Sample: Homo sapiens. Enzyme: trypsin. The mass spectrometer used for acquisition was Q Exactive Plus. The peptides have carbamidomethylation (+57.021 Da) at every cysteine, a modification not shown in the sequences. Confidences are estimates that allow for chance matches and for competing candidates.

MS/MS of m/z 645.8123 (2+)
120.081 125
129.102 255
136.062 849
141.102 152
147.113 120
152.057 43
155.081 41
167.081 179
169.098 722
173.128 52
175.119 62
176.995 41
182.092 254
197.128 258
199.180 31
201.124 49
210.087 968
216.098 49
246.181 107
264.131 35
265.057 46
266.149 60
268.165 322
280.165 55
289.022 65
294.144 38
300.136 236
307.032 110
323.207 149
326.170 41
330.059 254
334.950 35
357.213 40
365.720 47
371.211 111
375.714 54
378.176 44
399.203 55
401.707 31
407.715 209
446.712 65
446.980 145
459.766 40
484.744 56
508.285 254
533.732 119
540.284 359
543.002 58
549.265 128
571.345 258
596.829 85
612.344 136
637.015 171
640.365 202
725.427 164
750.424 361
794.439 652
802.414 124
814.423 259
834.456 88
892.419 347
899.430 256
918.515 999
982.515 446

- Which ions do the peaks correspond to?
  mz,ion
147.113,y(1)+
246.181,y(2)+
571.345,y(5)+
892.419,y(8)+
446.712,y(8)++
197.128,b(2)+
268.165,b(3)+
399.203,b(4)+
129.102,y(1)-H2O+
357.213,y(3)-H2O+
640.365,y(6)-H3PO4+
794.439,y(8)-H3PO4+
371.211,a(4)+
596.829,precursor-H3PO4++
300.136,int PAM
326.170,int PVE

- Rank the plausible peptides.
  VPAMPGS(ph)PVEVK - 99%

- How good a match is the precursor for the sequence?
  The expected m/z is 645.8118, making the error +0.8 ppm.

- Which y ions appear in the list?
  y1, y2, y5 and y8.

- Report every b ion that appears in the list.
  b2, b3 and b4.